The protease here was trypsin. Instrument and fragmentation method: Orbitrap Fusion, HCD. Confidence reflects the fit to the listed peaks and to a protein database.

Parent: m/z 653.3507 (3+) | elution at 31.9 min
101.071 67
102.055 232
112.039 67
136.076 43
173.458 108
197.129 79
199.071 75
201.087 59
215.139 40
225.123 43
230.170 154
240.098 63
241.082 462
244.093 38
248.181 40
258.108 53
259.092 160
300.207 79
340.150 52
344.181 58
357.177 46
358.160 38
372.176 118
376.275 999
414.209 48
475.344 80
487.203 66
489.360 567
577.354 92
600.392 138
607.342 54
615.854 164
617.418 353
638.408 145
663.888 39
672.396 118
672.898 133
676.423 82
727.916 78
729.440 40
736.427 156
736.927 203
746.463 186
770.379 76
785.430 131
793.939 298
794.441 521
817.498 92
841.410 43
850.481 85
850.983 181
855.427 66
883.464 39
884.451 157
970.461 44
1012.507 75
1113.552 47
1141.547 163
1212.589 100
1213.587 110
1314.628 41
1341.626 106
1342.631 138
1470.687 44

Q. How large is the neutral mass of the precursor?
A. Using (m/z − 1.00728) × 3, the mass is 1957.030 Da.

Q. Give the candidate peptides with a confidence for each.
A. [+42.0106]-SELDQLRQEAEQLK[+229.1629]
Reliability: 99%
Could also be: none found

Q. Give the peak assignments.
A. 101.071 is imm. Q | 102.055 is a1 | 201.087 is internal-EA | 230.170 is intact tag | 240.098 is internal-QE-H2O | 241.082 is b2-H2O | 244.093 is internal-DQ | 258.108 is internal-QE | 259.092 is b2 | 340.150 is internal-ELD-H2O | 344.181 is a3 | 357.177 is internal-LDQ | 358.160 is internal-ELD | 372.176 is b3 | 376.275 is y1 | 414.209 is internal-RQE | 487.203 is b4 | 489.360 is y2 | 600.392 is y3-NH3 | 607.342 is y8-NH3²⁺ | 615.854 is y8²⁺ | 617.418 is y3 | 663.888 is y9-NH3²⁺ | 672.396 is y9²⁺ | 672.898 is y9²⁺ isotope | 727.916 is y10-NH3²⁺ | 729.440 is y4-NH3 | 736.427 is y10²⁺ | 736.927 is y10²⁺ isotope | 746.463 is y4 | 785.430 is y11-NH3²⁺ | 793.939 is y11²⁺ | 794.441 is y11²⁺ isotope | 817.498 is y5 | 850.481 is y12²⁺ | 884.451 is b7 | 1012.507 is b8 | 1113.552 is a9 | 1141.547 is b9 | 1212.589 is b10 | 1213.587 is b10 isotope | 1341.626 is b11 | 1342.631 is b11 isotope

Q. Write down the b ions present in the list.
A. b2, b3, b4, b7, b8, b9, b10 and b11.